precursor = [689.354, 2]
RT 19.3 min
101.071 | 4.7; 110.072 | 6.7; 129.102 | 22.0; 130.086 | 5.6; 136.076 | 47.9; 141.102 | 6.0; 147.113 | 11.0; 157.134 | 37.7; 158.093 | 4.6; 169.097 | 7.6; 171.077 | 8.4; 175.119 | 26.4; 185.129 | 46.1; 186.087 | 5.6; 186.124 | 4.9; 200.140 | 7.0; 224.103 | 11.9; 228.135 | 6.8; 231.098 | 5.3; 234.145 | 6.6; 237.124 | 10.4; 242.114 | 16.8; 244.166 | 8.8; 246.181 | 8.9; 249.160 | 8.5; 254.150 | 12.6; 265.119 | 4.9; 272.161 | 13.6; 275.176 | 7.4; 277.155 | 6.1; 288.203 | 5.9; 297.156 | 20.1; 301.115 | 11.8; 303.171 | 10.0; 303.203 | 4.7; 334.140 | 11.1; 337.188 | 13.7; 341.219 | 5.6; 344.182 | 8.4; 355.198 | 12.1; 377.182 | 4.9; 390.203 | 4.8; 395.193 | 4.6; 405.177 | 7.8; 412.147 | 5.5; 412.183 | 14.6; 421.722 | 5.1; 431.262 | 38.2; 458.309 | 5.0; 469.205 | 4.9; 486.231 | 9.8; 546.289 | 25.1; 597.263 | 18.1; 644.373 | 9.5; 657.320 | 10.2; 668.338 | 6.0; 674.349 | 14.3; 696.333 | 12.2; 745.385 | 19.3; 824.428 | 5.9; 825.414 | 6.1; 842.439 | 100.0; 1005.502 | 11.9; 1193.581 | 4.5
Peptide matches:
  IASTYPAQN[Deamidated]GQVK, almost certain, 98%
Explained intensity: 71%
Bonds covered: 10 of 12
Measured neutral mass: 1376.693 Da
Stretches of unproven order: I1-A2, G10-Q11
Assigned peaks:
101.071 | 4.7 Imm-Q; 110.072 | 6.7 n/a; 129.102 | 22.0 y1-H2O; 130.086 | 5.6 y1-NH3; 136.076 | 47.9 Imm-Y; 141.102 | 6.0 internal PA-CO; 147.113 | 11.0 y1; 157.134 | 37.7 a2; 158.093 | 4.6 internal GQ-CO; 169.097 | 7.6 internal PA; 171.077 | 8.4 n/a; 175.119 | 26.4 n/a; 185.129 | 46.1 b2; 186.087 | 5.6 internal GQ; 186.124 | 4.9 n/a; 200.140 | 7.0 internal QV-CO; 224.103 | 11.9 n/a; 228.135 | 6.8 internal QV; 231.098 | 5.3 n/a; 234.145 | 6.6 n/a; 237.124 | 10.4 internal TY-CO; 242.114 | 16.8 n/a; 244.166 | 8.8 a3; 246.181 | 8.9 y2; 249.160 | 8.5 n/a; 254.150 | 12.6 b3-H2O; 265.119 | 4.9 internal TY; 272.161 | 13.6 b3; 275.176 | 7.4 n/a; 277.155 | 6.1 n/a; 288.203 | 5.9 n/a; 297.156 | 20.1 internal PAQ; 301.115 | 11.8 internal QN[Deamidated]G; 303.171 | 10.0 n/a; 303.203 | 4.7 n/a; 334.140 | 11.1 n/a; 337.188 | 13.7 n/a; 341.219 | 5.6 n/a; 344.182 | 8.4 n/a; 355.198 | 12.1 b4-H2O; 377.182 | 4.9 n/a; 390.203 | 4.8 n/a; 395.193 | 4.6 n/a; 405.177 | 7.8 n/a; 412.147 | 5.5 n/a; 412.183 | 14.6 internal PAQN[Deamidated]; 421.722 | 5.1 y8²⁺; 431.262 | 38.2 y4; 458.309 | 5.0 n/a; 469.205 | 4.9 internal PAQN[Deamidated]G; 486.231 | 9.8 n/a; 546.289 | 25.1 y5; 597.263 | 18.1 internal PAQN[Deamidated]GQ; 644.373 | 9.5 n/a; 657.320 | 10.2 y6-NH3; 668.338 | 6.0 n/a; 674.349 | 14.3 y6; 696.333 | 12.2 n/a; 745.385 | 19.3 y7; 824.428 | 5.9 n/a; 825.414 | 6.1 y8-NH3; 842.439 | 100.0 y8; 1005.502 | 11.9 y9; 1193.581 | 4.5 y11

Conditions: Sample source (organism): Homo sapiens. Conditions of this sample: clinical group: histologically normal; time: adult; material: monocytes; extract: basic reversed-phase peptide fractionation; method: basic reversed-phase fractionation, LTQ Orbitrap Velos; fraction: 20. Fragment ions were generated by HCD.